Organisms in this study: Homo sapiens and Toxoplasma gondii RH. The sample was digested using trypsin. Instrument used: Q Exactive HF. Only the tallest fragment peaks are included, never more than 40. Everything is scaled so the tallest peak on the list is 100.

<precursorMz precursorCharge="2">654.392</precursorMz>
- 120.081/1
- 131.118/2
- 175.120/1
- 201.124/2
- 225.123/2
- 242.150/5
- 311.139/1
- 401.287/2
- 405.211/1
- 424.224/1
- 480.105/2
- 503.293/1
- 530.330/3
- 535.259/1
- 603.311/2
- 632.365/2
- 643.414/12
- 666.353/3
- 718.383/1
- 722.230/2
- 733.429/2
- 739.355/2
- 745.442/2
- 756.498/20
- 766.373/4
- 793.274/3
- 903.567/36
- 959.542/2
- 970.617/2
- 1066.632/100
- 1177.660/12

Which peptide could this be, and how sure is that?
{"LQYFLLELLR": "99%"}

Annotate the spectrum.
175.120 is y1 +R; 401.287 is y3 +LL; 530.330 is y4 +E; 643.414 is y5 +L; 756.498 is y6 +L; 903.567 is y7 +F; 1066.632 is y8 +Y; 242.150 is b2 +LQ; 405.211 is b3 +Y; 1177.660 is y9-NH3; 225.123 is b2-NH3; 535.259 is b4-NH3; 311.139 is int. YF; 424.224 is int. YFL; 120.081 is imm(F)

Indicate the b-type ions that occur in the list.
b2 and b3.

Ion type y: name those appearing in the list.
y1, y3, y4, y5, y6, y7 and y8.

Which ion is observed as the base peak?
The peak at m/z 1066.632 is assigned to y8, which represents the last 8 residues (YFLLELLR), charge 1+.